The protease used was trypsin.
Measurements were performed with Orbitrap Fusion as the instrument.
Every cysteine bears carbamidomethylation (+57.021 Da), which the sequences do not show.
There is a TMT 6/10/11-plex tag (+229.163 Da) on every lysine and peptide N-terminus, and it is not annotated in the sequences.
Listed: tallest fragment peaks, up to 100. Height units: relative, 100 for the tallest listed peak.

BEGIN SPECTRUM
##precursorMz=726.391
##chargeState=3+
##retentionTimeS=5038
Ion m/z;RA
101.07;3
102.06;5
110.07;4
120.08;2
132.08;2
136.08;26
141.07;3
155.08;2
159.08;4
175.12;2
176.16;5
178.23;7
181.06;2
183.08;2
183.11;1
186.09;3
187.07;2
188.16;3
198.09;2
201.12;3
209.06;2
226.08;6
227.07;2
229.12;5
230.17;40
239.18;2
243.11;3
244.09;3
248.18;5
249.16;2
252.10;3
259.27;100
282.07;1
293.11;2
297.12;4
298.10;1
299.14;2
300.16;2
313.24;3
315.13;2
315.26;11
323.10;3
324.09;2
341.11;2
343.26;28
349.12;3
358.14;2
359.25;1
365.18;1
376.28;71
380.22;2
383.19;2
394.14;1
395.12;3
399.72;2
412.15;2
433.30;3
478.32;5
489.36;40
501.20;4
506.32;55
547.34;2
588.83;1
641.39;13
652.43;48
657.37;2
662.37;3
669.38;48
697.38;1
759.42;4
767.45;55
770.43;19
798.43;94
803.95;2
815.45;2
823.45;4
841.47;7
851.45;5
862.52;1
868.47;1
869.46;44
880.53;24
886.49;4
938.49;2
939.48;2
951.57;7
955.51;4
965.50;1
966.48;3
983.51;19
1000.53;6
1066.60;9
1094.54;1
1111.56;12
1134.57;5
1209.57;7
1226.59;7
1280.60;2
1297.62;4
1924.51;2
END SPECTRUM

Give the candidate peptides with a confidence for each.
LYYEANQN[Deamidated]AIDYIK
Certainty: 0.99

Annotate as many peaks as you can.
Imm-Q at 101.07 | Imm-E at 102.06 | Imm-Y at 136.08 | internal-N[Deamidated]A-CO at 159.08 | internal-AN at 186.09 | internal-N[Deamidated]A at 187.07 | internal-ID-CO at 201.12 | internal-ID at 229.12 | whole tag at 230.17 | internal-NQ at 243.11 | internal-QN[Deamidated] at 244.09 | internal-YE at 293.11 | internal-EAN-H2O at 297.12 | internal-N[Deamidated]AI at 300.16 | internal-EAN at 315.13 | a1 at 315.26 | b1 at 343.26 | internal-NQN[Deamidated] at 358.14 | y1-NH3 at 359.25 | y1 at 376.28 | a2 at 478.32 | y2 at 489.36 | b2 at 506.32 | y8-H2O²⁺ at 588.83 | a3 at 641.39 | y3 at 652.43 | b3 at 669.38 | y4 at 767.45 | a4 at 770.43 | b4 at 798.43 | a5 at 841.47 | b5-H2O at 851.45 | y5-H2O at 862.52 | b5 at 869.46 | y5 at 880.53 | y6 at 951.57 | a6 at 955.51 | b6-H2O at 965.50 | b6-NH3 at 966.48 | b6 at 983.51 | y7 at 1066.60 | b7-NH3 at 1094.54 | b7 at 1111.56 | b8-NH3 at 1209.57 | b8 at 1226.59 | b9-NH3 at 1280.60

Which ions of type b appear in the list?
b1, b2, b3, b4, b5, b6, b7 and b8.

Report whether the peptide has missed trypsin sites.
None present.

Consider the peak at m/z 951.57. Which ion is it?
The ion y6 gives the peak at m/z 951.57; it corresponds to the last 6 residues (AIDYIK), charge 1+.

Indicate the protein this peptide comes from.
Putative Rieske 2Fe-2S iron-sulfur protein YhfW (yhfW, O07622), residues 100 to 113.